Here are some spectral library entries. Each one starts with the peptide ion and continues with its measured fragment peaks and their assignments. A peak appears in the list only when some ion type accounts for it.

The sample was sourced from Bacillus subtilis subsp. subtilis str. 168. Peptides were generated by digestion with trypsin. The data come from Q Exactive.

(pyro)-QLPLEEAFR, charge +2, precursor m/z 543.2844
175.120 19 y1
183.150 100 LP-CO internal
197.129 9 a2
211.144 25 LP internal
322.177 28 b3
340.187 14 PLE internal
393.224 26 y3
431.224 8 y7++
504.255 9 y4-H2O
522.266 35 y4
651.310 79 y5
764.390 46 b7
Confidence: secure, 99%

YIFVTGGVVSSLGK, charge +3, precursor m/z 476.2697
120.081 68 immonium F
129.103 71 y1-H2O
130.087 20 y1-NH3
136.076 80 immonium Y
147.113 33 y1
159.112 12 y3++
171.112 20 LG internal
173.128 16 VT-CO internal
186.124 26 y2-H2O
201.124 16 VT internal
204.135 75 y2
249.160 60 a2
277.155 42 b2
317.218 29 y3
404.250 24 y4
424.220 10 b3
473.271 8 y5-H2O
491.283 100 y5
590.351 42 y6
Confidence: secure, 99%

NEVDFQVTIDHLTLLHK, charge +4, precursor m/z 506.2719
101.071 14 immonium Q
102.055 8 immonium E
110.072 63 immonium H
120.081 100 immonium F
129.102 18 y1-H2O
130.087 11 y1-NH3
147.113 21 y1
183.113 10 VT-H2O internal
187.144 31 TI-CO internal
201.123 6 VT internal
215.139 6 TI internal
216.098 17 a2
226.083 9 b2-H2O
235.108 9 DF-CO internal
244.093 35 b2
253.093 8 DH internal
263.104 7 DF internal
266.161 14 y2-H2O
284.171 20 y2
343.160 19 b3
366.177 6 IDH internal
391.158 5 DFQ internal
458.187 23 b4
545.324 6 y9++
595.853 15 y10++
605.261 7 b5
611.384 9 y5
724.464 11 y6
861.528 6 y7
976.556 9 y8
1289.761 8 y11
Confidence: secure, 99%